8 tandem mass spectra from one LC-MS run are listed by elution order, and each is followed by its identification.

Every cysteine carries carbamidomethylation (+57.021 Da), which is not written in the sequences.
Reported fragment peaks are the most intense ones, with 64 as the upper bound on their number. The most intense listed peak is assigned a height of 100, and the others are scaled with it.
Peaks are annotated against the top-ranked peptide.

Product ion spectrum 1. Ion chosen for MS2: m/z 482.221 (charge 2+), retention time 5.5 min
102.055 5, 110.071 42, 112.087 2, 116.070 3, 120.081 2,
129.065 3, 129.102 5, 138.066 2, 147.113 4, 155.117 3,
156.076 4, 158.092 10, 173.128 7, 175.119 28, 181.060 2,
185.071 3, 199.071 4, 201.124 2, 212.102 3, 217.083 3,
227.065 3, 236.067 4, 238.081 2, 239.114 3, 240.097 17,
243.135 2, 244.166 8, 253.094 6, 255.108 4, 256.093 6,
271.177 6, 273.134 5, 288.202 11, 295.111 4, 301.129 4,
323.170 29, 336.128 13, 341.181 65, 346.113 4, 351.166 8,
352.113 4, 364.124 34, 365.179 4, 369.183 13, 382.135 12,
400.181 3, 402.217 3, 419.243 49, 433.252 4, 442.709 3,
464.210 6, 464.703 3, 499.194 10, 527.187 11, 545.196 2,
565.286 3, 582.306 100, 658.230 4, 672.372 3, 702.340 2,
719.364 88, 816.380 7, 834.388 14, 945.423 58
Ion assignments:
| m/z | ion |
|---|---|
| 175.119 | y1 |
| 288.202 | y2 |
| 419.243 | y3 |
| 582.306 | y4 |
| 719.364 | y5 |
| 834.388 | y6 |
| 382.135 | b3 |
| 545.196 | b4 |
| 158.092 | y1-NH3 |
| 271.177 | y2-NH3 |
| 402.217 | y3-NH3 |
| 702.340 | y5-NH3 |
| 816.380 | y6-H2O |
| 227.065 | b2-H2O |
| 364.124 | b3-H2O |
| 527.187 | b4-H2O |
| 658.230 | b5-H2O |
| 102.055 | a1 |
| 217.083 | a2 |
| 253.094 | int(DH) |
| 273.134 | int(HY-CO) |
| 295.111 | int(YM) |
| 301.129 | int(HY) |
| 110.071 | immonium H |
| 112.087 | immonium R-NH3 |
Proposed sequence: EDHYMLR
Confidence: 0.99
Elemental formula: C41H62N12O13S
Calculated monoisotopic mass: 962.4280 Da

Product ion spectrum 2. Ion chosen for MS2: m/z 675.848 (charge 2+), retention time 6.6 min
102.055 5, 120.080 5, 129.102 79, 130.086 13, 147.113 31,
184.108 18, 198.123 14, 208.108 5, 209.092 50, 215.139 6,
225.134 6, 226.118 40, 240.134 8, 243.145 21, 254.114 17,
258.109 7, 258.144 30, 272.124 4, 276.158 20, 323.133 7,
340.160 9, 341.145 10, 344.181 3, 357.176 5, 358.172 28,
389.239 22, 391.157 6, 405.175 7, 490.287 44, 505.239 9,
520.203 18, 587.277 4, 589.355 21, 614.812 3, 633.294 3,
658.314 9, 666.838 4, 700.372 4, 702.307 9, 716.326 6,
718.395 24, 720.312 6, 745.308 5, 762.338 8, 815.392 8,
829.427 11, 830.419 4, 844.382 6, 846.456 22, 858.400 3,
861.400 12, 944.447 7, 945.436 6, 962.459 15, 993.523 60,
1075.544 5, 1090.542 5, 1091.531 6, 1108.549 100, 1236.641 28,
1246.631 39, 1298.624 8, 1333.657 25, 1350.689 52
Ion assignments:
| m/z | ion |
|---|---|
| 147.113 | y1 |
| 276.158 | y2 |
| 389.239 | y3 |
| 490.287 | y4 |
| 589.355 | y5 |
| 718.395 | y6 |
| 846.456 | y7 |
| 993.523 | y8 |
| 1108.549 | y9 |
| 1236.641 | y10 |
| 243.145 | b2 |
| 358.172 | b3 |
| 505.239 | b4 |
| 633.294 | b5 |
| 762.338 | b6 |
| 861.400 | b7 |
| 962.459 | b8 |
| 1075.544 | b9 |
| 129.102 | y1-H2O |
| 130.086 | y1-NH3 |
| 258.144 | y2-H2O |
| 829.427 | y7-NH3 |
| 1090.542 | y9-H2O |
| 1091.531 | y9-NH3 |
| 225.134 | b2-H2O |
| 226.118 | b2-NH3 |
| 340.160 | b3-H2O |
| 341.145 | b3-NH3 |
| 745.308 | b6-NH3 |
| 844.382 | b7-NH3 |
| 944.447 | b8-H2O |
| 945.436 | b8-NH3 |
| 666.838 | prec-H2O++ |
| 1350.689 | prec |
| 215.139 | int(TL) |
| 258.109 | int(QE) |
| 344.181 | int(TLE) |
| 357.176 | int(QEV) |
| 405.175 | int(FQE) |
| 520.203 | int(DFQE) |
| 102.055 | immonium E |
| 120.080 | immonium F |
Proposed sequence: NKDFQEVTLEK
Confidence: 0.99
Elemental formula: C59H95N15O21
Calculated monoisotopic mass: 1349.6827 Da

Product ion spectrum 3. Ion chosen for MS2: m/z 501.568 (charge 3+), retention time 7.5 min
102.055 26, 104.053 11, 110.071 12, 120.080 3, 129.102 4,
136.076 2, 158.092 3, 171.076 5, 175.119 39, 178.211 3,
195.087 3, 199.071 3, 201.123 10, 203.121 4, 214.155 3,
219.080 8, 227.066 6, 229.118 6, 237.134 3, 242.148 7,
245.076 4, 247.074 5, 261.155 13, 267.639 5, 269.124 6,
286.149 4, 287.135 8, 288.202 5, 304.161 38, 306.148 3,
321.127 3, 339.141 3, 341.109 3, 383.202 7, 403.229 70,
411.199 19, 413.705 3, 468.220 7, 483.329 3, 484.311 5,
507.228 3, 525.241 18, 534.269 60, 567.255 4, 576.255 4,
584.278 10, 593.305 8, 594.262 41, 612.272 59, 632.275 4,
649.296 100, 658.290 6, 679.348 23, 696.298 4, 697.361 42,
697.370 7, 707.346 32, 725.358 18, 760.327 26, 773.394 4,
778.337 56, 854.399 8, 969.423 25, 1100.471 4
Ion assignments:
| m/z | ion |
|---|---|
| 175.119 | y1 |
| 304.161 | y2 |
| 403.229 | y3 |
| 534.269 | y4 |
| 267.639 | y4++ |
| 649.296 | y5 |
| 778.337 | y6 |
| 411.199 | b4 |
| 468.220 | b5 |
| 525.241 | b6 |
| 612.272 | b7 |
| 725.358 | b8 |
| 854.399 | b9 |
| 969.423 | b10 |
| 1100.471 | b11 |
| 158.092 | y1-NH3 |
| 286.149 | y2-H2O |
| 287.135 | y2-NH3 |
| 632.275 | y5-NH3 |
| 760.327 | y6-H2O |
| 507.228 | b6-H2O |
| 594.262 | b7-H2O |
| 707.346 | b8-H2O |
| 383.202 | a4 |
| 584.278 | a7 |
| 697.361 | a8 |
| 195.087 | int(HG) |
| 201.123 | int(SI) |
| 219.080 | int(DM-CO) |
| 227.066 | int(ED-H2O) |
| 229.118 | int(VE) |
| 237.134 | int(VH) |
| 245.076 | int(ED) |
| 247.074 | int(DM) |
| 339.141 | int(HGGS) |
| 102.055 | immonium E |
| 104.053 | immonium M |
| 110.071 | immonium H |
Proposed sequence: SSVHGGSIEDMVER
Confidence: 0.99
Elemental formula: C60H99N19O24S
Calculated monoisotopic mass: 1501.6831 Da

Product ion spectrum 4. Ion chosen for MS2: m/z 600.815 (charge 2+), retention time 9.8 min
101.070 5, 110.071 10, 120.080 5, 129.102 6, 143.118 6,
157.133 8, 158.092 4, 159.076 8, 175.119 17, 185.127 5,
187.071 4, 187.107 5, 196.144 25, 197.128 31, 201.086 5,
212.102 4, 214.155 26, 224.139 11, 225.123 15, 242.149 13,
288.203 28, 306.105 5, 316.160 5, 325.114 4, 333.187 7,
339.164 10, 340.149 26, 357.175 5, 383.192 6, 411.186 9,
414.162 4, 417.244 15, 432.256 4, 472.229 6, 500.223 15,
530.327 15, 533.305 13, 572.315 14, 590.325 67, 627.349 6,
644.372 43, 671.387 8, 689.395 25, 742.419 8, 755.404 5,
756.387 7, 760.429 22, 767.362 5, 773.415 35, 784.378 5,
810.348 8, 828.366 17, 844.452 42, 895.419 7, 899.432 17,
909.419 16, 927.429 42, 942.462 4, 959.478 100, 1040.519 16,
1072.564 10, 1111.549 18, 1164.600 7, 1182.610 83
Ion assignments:
| m/z | ion |
|---|---|
| 175.119 | y1 |
| 288.203 | y2 |
| 417.244 | y3 |
| 530.327 | y4 |
| 644.372 | y5 |
| 773.415 | y6 |
| 844.452 | y7 |
| 959.478 | y8 |
| 1072.564 | y9 |
| 242.149 | b2 |
| 357.175 | b3 |
| 784.378 | b7 |
| 158.092 | y1-NH3 |
| 627.349 | y5-NH3 |
| 755.404 | y6-H2O |
| 756.387 | y6-NH3 |
| 224.139 | b2-H2O |
| 225.123 | b2-NH3 |
| 339.164 | b3-H2O |
| 340.149 | b3-NH3 |
| 411.186 | b4-NH3 |
| 767.362 | b7-NH3 |
| 895.419 | b8-H2O |
| 101.070 | a1 |
| 214.155 | a2 |
| 159.076 | int(DA-CO) |
| 187.071 | int(DA) |
| 201.086 | int(AE) |
Proposed sequence: QLDAENLELR
Confidence: 0.99
Elemental formula: C50H85N15O19
Calculated monoisotopic mass: 1199.6146 Da

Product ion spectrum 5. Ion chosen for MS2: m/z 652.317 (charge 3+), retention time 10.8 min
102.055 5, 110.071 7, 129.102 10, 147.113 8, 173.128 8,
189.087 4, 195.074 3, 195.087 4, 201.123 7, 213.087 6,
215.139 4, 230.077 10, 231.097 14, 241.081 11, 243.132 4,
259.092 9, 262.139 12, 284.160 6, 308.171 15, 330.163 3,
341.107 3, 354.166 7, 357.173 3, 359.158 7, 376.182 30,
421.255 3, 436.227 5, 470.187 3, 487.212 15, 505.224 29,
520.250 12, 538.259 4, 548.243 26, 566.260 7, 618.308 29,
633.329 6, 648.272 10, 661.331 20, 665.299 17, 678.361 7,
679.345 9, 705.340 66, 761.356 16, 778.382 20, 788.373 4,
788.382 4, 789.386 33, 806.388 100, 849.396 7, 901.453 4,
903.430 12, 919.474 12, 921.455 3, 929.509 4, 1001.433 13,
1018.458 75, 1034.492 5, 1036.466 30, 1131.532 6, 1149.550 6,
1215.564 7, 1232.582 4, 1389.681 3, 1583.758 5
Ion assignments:
| m/z | ion |
|---|---|
| 147.113 | y1 |
| 262.139 | y2 |
| 376.182 | y3 |
| 505.224 | y4 |
| 618.308 | y5 |
| 705.340 | y6 |
| 806.388 | y7 |
| 919.474 | y8 |
| 1034.492 | y9 |
| 1389.681 | y12 |
| 1583.758 | y14 |
| 259.092 | b2 |
| 566.260 | b5 |
| 679.345 | b6 |
| 1036.466 | b9 |
| 1149.550 | b10 |
| 129.102 | y1-H2O |
| 359.158 | y3-NH3 |
| 487.212 | y4-H2O |
| 788.382 | y7-H2O |
| 901.453 | y8-H2O |
| 241.081 | b2-H2O |
| 354.166 | b3-H2O |
| 548.243 | b5-H2O |
| 661.331 | b6-H2O |
| 789.386 | b7-H2O |
| 903.430 | b8-H2O |
| 1018.458 | b9-H2O |
| 1131.532 | b10-H2O |
| 1232.582 | b11-H2O |
| 102.055 | a1 |
| 231.097 | a2 |
| 538.259 | a5 |
| 173.128 | int(SL-CO) |
| 189.087 | int(TS) |
| 195.087 | int(GH) |
| 201.123 | int(SL) |
| 215.139 | int(LT) |
| 230.077 | int(ND) |
| 243.132 | int(EL) |
| 308.171 | int(LGH) |
| 330.163 | int(DLT) |
| 357.173 | int(LEN) |
| 421.255 | int(LGHL) |
| 436.227 | int(GHLQ) |
| 110.071 | immonium H |
Proposed sequence: EELGHLQNDLTSLENDK
Confidence: 0.99
Elemental formula: C81H131N23O33
Calculated monoisotopic mass: 1953.9280 Da

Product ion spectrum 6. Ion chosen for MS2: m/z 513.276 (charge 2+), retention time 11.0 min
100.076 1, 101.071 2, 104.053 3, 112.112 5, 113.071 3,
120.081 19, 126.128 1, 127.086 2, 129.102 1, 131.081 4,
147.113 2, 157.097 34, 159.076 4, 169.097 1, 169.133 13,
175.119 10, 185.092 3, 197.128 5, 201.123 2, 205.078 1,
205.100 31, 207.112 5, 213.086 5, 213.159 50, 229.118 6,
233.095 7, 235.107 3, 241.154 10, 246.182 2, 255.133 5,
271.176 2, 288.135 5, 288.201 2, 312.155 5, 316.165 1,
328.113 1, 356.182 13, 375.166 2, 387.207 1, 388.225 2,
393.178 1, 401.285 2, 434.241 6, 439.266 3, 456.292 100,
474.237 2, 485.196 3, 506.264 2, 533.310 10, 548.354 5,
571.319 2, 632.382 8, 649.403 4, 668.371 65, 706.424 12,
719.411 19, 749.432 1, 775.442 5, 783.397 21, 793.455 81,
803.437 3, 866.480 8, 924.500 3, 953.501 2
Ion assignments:
| m/z | ion |
|---|---|
| 175.119 | y1 |
| 288.201 | y2 |
| 401.285 | y3 |
| 548.354 | y4 |
| 649.403 | y5 |
| 706.424 | y6 |
| 793.455 | y7 |
| 924.500 | y8 |
| 233.095 | b2 |
| 271.176 | y2-NH3 |
| 775.442 | y7-H2O |
| 388.225 | y7-H2O++ |
| 205.100 | a2 |
| 393.178 | int(SGTF) |
| 104.053 | immonium M |
| 120.081 | immonium F |
Proposed sequence: TMSGTFLLR
Confidence: 0.99
Elemental formula: C45H76N12O13S
Calculated monoisotopic mass: 1024.5376 Da

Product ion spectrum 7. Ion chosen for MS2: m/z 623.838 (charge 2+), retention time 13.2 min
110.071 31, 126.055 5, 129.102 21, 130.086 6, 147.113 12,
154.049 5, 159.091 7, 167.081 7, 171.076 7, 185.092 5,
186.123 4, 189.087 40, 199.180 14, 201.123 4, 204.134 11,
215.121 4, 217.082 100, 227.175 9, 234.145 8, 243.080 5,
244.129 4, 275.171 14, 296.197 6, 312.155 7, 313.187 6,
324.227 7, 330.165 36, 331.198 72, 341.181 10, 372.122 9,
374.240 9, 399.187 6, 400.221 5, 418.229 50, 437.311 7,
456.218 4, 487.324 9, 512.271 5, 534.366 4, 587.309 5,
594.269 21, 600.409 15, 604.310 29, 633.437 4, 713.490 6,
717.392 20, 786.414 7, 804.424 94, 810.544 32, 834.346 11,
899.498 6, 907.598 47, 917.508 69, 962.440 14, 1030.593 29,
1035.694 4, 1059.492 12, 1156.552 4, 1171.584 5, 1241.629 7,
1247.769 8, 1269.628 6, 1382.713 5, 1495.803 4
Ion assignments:
| m/z | ion |
|---|---|
| 147.113 | y1 |
| 234.145 | y2 |
| 331.198 | y3 |
| 418.229 | y4 |
| 604.310 | y5 |
| 717.392 | y6 |
| 804.424 | y7 |
| 917.508 | y8 |
| 1030.593 | y9 |
| 217.082 | b2 |
| 330.165 | b3 |
| 129.102 | y1-H2O |
| 130.086 | y1-NH3 |
| 313.187 | y3-H2O |
| 400.221 | y4-H2O |
| 786.414 | y7-H2O |
| 899.498 | y8-H2O |
| 312.155 | b3-H2O |
| 512.271 | b5-H2O |
| 189.087 | a2 |
| 167.081 | int(SP-H2O) |
| 185.092 | int(SP) |
| 199.180 | int(IL-CO) |
| 201.123 | int(LS) |
| 227.175 | int(IL) |
| 159.091 | immonium W |
Proposed sequence: SEILSLWSPSK
Confidence: 0.99
Elemental formula: C57H91N13O18
Calculated monoisotopic mass: 1245.6605 Da

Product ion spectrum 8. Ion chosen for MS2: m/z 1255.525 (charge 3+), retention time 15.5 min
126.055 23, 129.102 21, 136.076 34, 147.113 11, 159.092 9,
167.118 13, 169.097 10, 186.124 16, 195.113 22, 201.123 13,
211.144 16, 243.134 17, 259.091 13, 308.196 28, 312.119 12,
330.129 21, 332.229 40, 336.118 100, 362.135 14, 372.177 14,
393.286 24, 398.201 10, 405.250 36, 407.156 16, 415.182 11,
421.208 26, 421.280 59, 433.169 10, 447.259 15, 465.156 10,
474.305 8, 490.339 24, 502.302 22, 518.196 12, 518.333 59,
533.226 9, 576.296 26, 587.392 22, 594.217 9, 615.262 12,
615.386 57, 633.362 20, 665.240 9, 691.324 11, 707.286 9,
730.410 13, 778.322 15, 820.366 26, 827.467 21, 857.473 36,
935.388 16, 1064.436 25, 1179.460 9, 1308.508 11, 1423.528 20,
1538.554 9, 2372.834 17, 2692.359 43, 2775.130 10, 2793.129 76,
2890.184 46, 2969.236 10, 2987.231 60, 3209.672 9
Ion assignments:
| m/z | ion |
|---|---|
| 147.113 | y1 |
| 332.229 | y3 |
| 447.259 | y4 |
| 576.296 | y5 |
| 691.324 | y6 |
| 820.366 | y7 |
| 935.388 | y8 |
| 1064.436 | y9 |
| 1179.460 | y10 |
| 1308.508 | y11 |
| 1423.528 | y12 |
| 1538.554 | y13 |
| 2372.834 | y19 |
| 2793.129 | y23 |
| 2890.184 | y24 |
| 2987.231 | y25 |
| 336.118 | b3 |
| 707.286 | b6 |
| 778.322 | b7 |
| 129.102 | y1-H2O |
| 2775.130 | y23-H2O |
| 2969.236 | y25-H2O |
| 167.118 | int(PP-CO) |
| 169.097 | int(AP) |
| 186.124 | int(GK) |
| 195.113 | int(PP) |
| 211.144 | int(PL) |
| 243.134 | int(IE) |
| 259.091 | int(EE) |
| 308.196 | int(PPL) |
| 312.119 | int(EEA-H2O) |
| 330.129 | int(EEA) |
| 372.177 | int(IEE) |
| 405.250 | int(PPPL) |
| 415.182 | int(GDIE) |
| 421.280 | int(PPLL) |
| 502.302 | int(PPPPL) |
| 518.333 | int(PPPLL) |
| 615.386 | int(PPPPLL) |
| 633.362 | int(PPLLPD) |
| 136.076 | immonium Y |
| 159.092 | immonium W |
Proposed sequence: YGDIEEAPPPPLLPDWCFEDDEDEDEDEDGKK
Confidence: 0.99
Elemental formula: C163H230N36O65S
Calculated monoisotopic mass: 3763.5519 Da

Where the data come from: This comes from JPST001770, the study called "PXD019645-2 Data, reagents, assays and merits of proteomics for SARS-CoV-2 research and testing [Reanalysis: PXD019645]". The study provides deep-scale proteomes of cell lines used in SARS-CoV-2 research (Calu-3, Caco-2, ACE2-transfected A549 and Vero E6) and follows proteome changes in Vero E6 cells on viral infection. It also builds spectral libraries for DIA and PRM assays of SARS-CoV-2 proteins. Digestion of the proteins employed trypsin. The instrument used was Orbitrap Fusion Lumos.